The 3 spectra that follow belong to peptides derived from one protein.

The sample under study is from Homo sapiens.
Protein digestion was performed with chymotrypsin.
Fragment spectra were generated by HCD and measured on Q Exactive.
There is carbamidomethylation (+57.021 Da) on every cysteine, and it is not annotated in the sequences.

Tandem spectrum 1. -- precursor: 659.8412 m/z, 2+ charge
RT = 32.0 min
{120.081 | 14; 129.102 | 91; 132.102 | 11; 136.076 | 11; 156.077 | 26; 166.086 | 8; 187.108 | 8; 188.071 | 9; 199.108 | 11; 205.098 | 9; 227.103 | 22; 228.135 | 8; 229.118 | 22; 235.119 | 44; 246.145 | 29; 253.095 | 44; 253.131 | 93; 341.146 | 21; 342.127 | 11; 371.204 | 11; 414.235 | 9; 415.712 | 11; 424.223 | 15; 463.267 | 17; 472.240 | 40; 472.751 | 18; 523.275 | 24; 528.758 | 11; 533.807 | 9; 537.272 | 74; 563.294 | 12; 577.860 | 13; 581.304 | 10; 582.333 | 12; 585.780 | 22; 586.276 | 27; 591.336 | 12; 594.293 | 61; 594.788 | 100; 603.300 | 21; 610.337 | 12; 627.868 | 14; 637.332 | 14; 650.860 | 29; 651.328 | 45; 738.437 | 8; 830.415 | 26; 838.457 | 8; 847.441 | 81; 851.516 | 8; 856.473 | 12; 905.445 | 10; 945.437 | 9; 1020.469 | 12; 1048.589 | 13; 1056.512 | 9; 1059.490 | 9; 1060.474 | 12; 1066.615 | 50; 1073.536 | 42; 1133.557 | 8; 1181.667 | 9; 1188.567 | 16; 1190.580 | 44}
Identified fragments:
132.102	y1
246.145	y2
472.240	y4
905.445	y7
1020.469	y8
1133.557	y9
1190.580	y10
414.235	b4
847.441	b7
424.223	b7^2
472.751	b8^2
1073.536	b9
537.272	b9^2
594.293	b10^2
228.135	y2-H2O
229.118	y2-NH3
830.415	b7-NH3
415.712	b7-NH3^2
1056.512	b9-NH3
528.758	b9-NH3^2
585.780	b10-NH3^2
651.328	p-NH3^2
199.108	int PE-CO
227.103	int PE
341.146	int NPE
136.076	immonium Y
Call: KGIDRYNPENL (99%)

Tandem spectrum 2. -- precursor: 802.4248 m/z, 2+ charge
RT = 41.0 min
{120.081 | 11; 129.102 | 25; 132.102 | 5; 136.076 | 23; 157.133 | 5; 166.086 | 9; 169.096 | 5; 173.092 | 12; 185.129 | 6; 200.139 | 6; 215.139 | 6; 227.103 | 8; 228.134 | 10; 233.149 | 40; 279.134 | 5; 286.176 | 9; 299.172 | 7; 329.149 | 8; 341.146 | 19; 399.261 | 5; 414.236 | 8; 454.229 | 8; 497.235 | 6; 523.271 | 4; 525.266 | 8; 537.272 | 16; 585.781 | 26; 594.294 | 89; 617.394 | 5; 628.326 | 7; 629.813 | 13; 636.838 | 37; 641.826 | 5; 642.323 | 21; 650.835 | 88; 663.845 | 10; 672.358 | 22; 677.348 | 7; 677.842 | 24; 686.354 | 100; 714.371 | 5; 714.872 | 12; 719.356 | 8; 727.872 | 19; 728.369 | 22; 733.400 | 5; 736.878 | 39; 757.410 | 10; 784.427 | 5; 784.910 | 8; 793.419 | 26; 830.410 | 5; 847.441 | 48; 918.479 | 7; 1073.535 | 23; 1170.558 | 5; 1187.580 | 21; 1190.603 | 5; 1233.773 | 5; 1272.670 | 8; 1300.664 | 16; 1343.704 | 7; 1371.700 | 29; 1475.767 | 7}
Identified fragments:
132.102	y1
233.149	y2
757.410	y7
414.236	b4
733.400	b6
847.441	b7
1073.535	b9
537.272	b9^2
1187.580	b10
594.294	b10^2
1300.664	b11
650.835	b11^2
1371.700	b12
686.354	b12^2
736.878	b13^2
215.139	y2-H2O
286.176	y3-H2O
399.261	y4-H2O
169.096	b2-NH3
830.410	b7-NH3
1170.558	b10-NH3
585.781	b10-NH3^2
641.826	b11-H2O^2
642.323	b11-NH3^2
677.348	b12-H2O^2
677.842	b12-NH3^2
727.872	b13-H2O^2
728.369	b13-NH3^2
1272.670	a11
1343.704	a12
793.419	p-H2O^2
157.133	int LA-CO
173.092	int AT
185.129	int LA
200.139	int NL-CO
227.103	int PE
228.134	int NL
299.172	int NLA
341.146	int NPE
454.229	int PENL
525.266	int PENLA
136.076	immonium Y
Call: KGIDRYNPENLATL (99%)

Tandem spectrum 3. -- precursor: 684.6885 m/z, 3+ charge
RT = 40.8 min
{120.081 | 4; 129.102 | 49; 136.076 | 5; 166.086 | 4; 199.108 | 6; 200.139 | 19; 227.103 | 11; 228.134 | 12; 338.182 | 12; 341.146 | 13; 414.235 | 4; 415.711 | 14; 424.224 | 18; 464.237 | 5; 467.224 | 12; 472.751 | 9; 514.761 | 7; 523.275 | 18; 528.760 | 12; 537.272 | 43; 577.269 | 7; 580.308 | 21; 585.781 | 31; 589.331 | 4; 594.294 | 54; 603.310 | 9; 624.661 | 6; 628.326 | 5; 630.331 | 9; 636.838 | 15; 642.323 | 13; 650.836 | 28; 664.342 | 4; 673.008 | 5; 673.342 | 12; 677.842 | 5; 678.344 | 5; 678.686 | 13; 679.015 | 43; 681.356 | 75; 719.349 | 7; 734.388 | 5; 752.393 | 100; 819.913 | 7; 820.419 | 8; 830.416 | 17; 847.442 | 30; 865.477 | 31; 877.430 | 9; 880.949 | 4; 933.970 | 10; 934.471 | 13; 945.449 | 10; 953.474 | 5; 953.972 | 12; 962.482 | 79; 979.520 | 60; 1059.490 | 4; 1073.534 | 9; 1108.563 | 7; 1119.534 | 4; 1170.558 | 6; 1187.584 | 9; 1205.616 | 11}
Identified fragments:
338.182	y2
467.224	y3
580.308	y4
681.356	y5
752.393	y6
865.477	y7
979.520	y8
1108.563	y9
1205.616	y10
603.310	y10^2
819.913	y13^2
877.430	y14^2
933.970	y15^2
962.482	y16^2
414.235	b4
847.442	b7
424.224	b7^2
472.751	b8^2
1073.534	b9
537.272	b9^2
1187.584	b10
594.294	b10^2
650.836	b11^2
734.388	y6-H2O
953.474	y16-H2O^2
953.972	y16-NH3^2
199.108	b4-NH3^2
830.416	b7-NH3
415.711	b7-NH3^2
464.237	b8-NH3^2
528.760	b9-NH3^2
1170.558	b10-NH3
585.781	b10-NH3^2
642.323	b11-NH3^2
677.842	b12-NH3^2
678.686	p-H2O^3
679.015	p-NH3^3
200.139	int NL-CO
227.103	int PE
228.134	int NL
341.146	int NPE
136.076	immonium Y
678.344	b12-NH3^2 M+1
820.419	y13^2 M+1
934.471	y15^2 M+1
Call: KGIDRYNPENLATLERY (99%)

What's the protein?
Eukaryotic translation initiation factor 3 subunit K (EIF3K, Q9UBQ5).

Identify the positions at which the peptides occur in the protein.
KGIDRYNPENL (16-26), KGIDRYNPENLATL (16-29), KGIDRYNPENLATLERY (16-32).

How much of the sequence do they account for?
Of 218 residues, they cover 17 (8%).